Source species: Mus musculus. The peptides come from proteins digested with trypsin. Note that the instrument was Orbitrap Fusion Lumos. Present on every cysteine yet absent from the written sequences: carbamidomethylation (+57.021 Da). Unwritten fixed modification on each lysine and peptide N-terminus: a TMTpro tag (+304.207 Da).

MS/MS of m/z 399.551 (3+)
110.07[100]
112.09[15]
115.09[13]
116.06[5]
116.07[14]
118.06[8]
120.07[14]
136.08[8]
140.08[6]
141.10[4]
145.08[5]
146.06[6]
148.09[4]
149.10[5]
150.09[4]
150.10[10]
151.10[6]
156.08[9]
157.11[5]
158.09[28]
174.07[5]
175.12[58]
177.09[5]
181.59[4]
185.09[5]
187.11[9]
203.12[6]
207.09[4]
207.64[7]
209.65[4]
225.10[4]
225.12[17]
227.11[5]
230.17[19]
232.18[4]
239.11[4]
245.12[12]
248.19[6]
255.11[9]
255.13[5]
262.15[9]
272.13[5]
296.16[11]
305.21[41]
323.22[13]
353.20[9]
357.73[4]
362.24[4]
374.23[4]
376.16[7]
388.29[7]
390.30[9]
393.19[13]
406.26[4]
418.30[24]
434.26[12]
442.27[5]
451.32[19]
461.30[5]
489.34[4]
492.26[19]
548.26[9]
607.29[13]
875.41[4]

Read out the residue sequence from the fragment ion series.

The uncharged mass of the precursor at m/z 399.551 (3+) is 1195.631 Da.

Here is the y series, read from the C-terminus and starting from water plus a proton (19.018):
y1 175.12: +156.10 = R
y2 262.15: +87.03 = S
y3 393.19: +131.04 = M
y4 492.26: +99.07 = V
y5 607.29: +115.03 = D
How far from the last y ion to MH+? 589.35 = a gap that may be E + R, or V + W, after taking off the terminal +304.21 (this step gives no order)

These steps get as far as <gap 589.35>DVMSR, leaving the gaps open.

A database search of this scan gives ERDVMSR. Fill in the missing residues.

[TMTpro]-ER weighs 589.351, for the gap of 589.35.
Whole peptide: calculated 1195.630 Da, measured 1195.631.

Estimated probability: 0.99
Ions assigned:
- 175.12: y1
- 262.15: y2
- 393.19: y3
- 492.26: y4
- 607.29: y5
- 255.13: y6^3
- 434.26: b1
- 353.20: b3^2
- 157.11: y1-H2O
- 158.09: y1-NH3
- 245.12: y2-NH3
- 376.16: y3-NH3
- 406.26: a1
- 112.09: immonium R-NH3
- 305.21: whole tag